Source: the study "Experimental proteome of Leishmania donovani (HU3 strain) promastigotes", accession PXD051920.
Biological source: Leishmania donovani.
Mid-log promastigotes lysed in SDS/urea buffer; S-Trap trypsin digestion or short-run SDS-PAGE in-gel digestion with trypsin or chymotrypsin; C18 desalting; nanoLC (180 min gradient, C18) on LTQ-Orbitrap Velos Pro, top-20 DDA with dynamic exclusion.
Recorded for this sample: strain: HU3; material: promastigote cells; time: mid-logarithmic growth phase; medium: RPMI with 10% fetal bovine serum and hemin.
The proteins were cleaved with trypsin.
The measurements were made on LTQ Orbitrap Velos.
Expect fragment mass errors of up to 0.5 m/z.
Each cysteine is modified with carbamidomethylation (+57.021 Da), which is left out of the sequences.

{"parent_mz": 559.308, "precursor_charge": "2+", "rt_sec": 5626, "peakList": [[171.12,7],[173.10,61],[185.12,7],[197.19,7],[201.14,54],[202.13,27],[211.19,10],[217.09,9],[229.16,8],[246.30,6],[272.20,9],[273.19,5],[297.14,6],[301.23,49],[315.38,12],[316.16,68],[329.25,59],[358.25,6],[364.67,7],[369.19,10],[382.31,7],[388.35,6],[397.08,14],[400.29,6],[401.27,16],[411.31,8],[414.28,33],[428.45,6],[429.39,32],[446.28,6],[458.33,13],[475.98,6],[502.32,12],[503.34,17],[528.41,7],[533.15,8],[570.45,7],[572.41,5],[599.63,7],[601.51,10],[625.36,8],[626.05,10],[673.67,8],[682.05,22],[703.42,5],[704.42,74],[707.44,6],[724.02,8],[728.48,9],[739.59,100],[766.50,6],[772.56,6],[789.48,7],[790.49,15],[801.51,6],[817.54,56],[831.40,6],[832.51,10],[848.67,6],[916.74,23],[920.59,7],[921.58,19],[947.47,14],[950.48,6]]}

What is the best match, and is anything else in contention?
SNVIFVEGPR, probability 99%

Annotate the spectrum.
* 272.20 = y2
* 329.25 = y3
* 458.33 = y4
* 704.42 = y6
* 817.54 = y7
* 202.13 = b2
* 301.23 = b3
* 414.28 = b4
* 789.48 = b7
* 185.12 = b2-NH3
* 772.56 = b7-NH3

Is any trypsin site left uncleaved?
No missed sites.

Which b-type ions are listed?
b2, b3, b4 and b7.

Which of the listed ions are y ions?
y2, y3, y4, y6 and y7.